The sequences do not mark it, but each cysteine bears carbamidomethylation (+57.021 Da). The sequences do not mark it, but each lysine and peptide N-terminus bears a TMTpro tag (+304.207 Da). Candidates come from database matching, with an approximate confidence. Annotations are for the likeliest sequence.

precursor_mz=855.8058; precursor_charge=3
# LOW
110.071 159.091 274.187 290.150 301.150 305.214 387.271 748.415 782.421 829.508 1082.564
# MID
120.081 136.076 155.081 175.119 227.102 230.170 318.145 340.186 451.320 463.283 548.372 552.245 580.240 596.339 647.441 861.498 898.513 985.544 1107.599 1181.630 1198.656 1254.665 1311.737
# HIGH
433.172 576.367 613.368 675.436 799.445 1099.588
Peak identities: 175.12 -> y1, 274.19 -> y2, 387.27 -> y3, 613.37 -> y5, 799.45 -> y6, 898.51 -> y7, 985.54 -> y8, 1099.59 -> y9, 1198.66 -> y10, 1311.74 -> y11, 463.28 -> b2, 576.37 -> b3, 675.44 -> b4, 829.51 -> b6, 1107.60 -> b8, 1254.67 -> b9, 596.34 -> y5-NH3, 782.42 -> y6-NH3, 1082.56 -> y9-NH3, 1181.63 -> y10-NH3, 548.37 -> a3, 647.44 -> a4, 155.08 -> int(PG), 227.10 -> int(PE), 301.15 -> int(VNS), 318.15 -> int(PGY), 340.19 -> int(PEI), 433.17 -> int(PGYD), 580.24 -> int(PGYDF), 120.08 -> imm F, 136.08 -> imm Y, 159.09 -> imm W, 305.21 -> tag ion
Rank 1: GTIVPGYDFLVNSVWPEIVR [confident, 99%]
PTMs: only the fixed ones; Chemical formula: C115[13C]7H186N26[15N]2O32; Intensity explained: 91%; Bond coverage: 15 of 19; Source protein: Conserved oligomeric Golgi complex subunit 2 (Cog2, Q921L5)

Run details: Sample organism: Mus musculus. Sample conditions: material: chondrocytes; extract: total protein (unenriched); fraction: 06. The proteins had been digested by trypsin. The instrument used was Orbitrap Fusion Lumos.